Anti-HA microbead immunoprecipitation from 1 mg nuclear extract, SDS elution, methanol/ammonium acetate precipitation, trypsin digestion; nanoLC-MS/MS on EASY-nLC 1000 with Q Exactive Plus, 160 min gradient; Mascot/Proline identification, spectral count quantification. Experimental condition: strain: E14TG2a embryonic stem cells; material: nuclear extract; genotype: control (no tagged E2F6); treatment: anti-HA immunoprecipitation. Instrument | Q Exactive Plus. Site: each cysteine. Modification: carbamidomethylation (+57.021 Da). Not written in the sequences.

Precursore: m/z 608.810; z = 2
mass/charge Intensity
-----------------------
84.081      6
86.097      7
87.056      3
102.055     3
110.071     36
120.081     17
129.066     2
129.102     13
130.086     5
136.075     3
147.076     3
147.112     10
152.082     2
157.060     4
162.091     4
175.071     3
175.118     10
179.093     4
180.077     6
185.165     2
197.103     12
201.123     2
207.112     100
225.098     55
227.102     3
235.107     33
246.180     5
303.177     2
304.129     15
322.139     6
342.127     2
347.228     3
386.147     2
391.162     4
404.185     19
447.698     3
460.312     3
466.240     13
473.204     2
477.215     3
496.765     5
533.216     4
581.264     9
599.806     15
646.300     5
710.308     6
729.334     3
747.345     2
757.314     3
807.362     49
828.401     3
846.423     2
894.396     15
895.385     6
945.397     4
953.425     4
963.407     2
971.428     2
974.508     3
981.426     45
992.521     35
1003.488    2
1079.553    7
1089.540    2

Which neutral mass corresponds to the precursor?
First m/z − 1.00728, then × 2: 1215.605 Da.

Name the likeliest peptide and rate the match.
#1 HSPGCAFLTVK (confidence 99%)

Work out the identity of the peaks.
| m/z | ion |
|---|---|
| 84.081 | immonium K-NH3 |
| 86.097 | immonium L/I |
| 110.071 | immonium H |
| 120.081 | immonium F |
| 129.102 | y1-H2O |
| 130.086 | y1-NH3 |
| 147.112 | y1 |
| 197.103 | a2 |
| 225.098 | b2 |
| 246.180 | y2 |
| 347.228 | y3 |
| 386.147 | internal PGCA |
| 460.312 | y4 |
| 477.215 | b9-H2O 2+ |
| 496.765 | y9 2+ |
| 533.216 | internal PGCAF |
| 599.806 | parent-H2O 2+ |
| 646.300 | internal PGCAFL |
| 757.314 | b7 |
| 953.425 | b9-H2O |
| 974.508 | y9-H2O |
| 992.521 | y9 |
| 1079.553 | y10 |

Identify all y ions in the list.
y1, y2, y3, y4, y9 and y10.

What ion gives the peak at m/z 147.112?
m/z 147.112 is y1: the last residue (K), charge 1+.

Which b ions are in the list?
b2 and b7.